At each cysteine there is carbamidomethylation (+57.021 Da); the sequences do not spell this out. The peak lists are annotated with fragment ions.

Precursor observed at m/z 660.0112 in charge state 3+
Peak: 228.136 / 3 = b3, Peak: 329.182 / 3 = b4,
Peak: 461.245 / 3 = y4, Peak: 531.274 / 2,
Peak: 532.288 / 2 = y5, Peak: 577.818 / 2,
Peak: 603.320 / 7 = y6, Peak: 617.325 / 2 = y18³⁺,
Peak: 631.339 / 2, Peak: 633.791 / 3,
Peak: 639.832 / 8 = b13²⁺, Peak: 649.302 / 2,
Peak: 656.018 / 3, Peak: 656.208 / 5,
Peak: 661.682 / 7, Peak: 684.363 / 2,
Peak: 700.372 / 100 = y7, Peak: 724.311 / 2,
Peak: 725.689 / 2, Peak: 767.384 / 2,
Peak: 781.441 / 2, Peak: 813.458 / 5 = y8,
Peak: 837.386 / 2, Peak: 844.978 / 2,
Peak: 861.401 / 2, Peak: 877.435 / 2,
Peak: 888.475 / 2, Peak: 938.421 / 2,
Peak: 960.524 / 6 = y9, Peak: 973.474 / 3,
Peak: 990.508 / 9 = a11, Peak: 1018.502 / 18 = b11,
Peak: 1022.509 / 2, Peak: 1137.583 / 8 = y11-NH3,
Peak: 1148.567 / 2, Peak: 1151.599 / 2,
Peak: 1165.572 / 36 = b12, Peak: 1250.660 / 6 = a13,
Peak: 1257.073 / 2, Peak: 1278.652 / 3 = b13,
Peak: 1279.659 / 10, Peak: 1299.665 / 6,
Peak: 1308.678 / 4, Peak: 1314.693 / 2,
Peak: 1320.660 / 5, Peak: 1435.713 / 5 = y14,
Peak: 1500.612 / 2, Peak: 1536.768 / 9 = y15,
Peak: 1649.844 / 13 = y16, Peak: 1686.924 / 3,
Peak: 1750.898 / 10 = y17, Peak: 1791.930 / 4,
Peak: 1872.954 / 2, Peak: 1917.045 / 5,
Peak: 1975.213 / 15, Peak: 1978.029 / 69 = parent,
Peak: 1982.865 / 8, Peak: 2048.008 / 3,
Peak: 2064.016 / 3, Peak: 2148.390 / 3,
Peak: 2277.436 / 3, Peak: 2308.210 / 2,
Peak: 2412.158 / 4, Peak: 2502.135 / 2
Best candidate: GAVTLTHSGGHFIPAAASQR
Confidence in the match: 99%
PTMs: none
Precursor error: -3.2 ppm
Share of listed intensity explained: 69%
Backbone bonds with an ion: 11 of 19
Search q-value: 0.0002
From protein: Esterase OVCA2 (Ovca2, Q9D7E3)
Species: Mus musculus
Observed mass: 1977.012 Da
Order not fixed by the main ion series: G1-A2, H7-H11, A17-R20

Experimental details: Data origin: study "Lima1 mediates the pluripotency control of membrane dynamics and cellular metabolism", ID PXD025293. The origin of the sample is Mus musculus. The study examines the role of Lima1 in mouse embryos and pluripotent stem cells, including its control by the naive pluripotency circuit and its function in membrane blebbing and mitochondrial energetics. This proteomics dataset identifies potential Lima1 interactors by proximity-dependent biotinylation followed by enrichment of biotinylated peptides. Sample conditions: treatment: proximity-dependent biotinylation of Lima1 interactors; extract: anti-biotin antibody enrichment of biotinylated peptides. Proteins were proteolysed with trypsin. Mass spectrometer used: timsTOF Pro. Where isotope peaks gave a fragment's charge, it was converted to its singly charged m/z.